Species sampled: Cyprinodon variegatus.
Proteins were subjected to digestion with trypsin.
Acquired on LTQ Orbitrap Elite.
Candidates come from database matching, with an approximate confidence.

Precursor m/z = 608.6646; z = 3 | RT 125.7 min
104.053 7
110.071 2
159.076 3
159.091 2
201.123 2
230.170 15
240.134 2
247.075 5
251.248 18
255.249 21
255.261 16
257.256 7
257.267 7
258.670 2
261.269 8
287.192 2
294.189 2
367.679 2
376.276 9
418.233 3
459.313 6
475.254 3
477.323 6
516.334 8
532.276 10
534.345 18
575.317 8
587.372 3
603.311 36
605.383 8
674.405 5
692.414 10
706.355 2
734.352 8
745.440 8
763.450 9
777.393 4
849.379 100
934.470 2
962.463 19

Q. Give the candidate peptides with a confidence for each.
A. [TMT6plex]-GMGGAMDLVASAGTK[TMT6plex]
Estimated confidence: confident

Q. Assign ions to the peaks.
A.
imm. M: 104.053
internal AS: 159.076
whole tag: 230.170
internal MD: 247.075
y3-H2O++: 258.670
b1+: 287.192
y4-H2O++: 294.189
y1+: 376.276
b2+: 418.233
y2-H2O+: 459.313
b3+: 475.254
y2+: 477.323
y3-H2O+: 516.334
b4+: 532.276
y3+: 534.345
a5+: 575.317
y4-H2O+: 587.372
b5+: 603.311
y4+: 605.383
y5-H2O+: 674.405
y5+: 692.414
a6+: 706.355
b6+: 734.352
y6-H2O+: 745.440
y6+: 763.450
b7+: 849.379
a8+: 934.470
b8+: 962.463

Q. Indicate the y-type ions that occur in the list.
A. y1, y2, y3, y4, y5 and y6.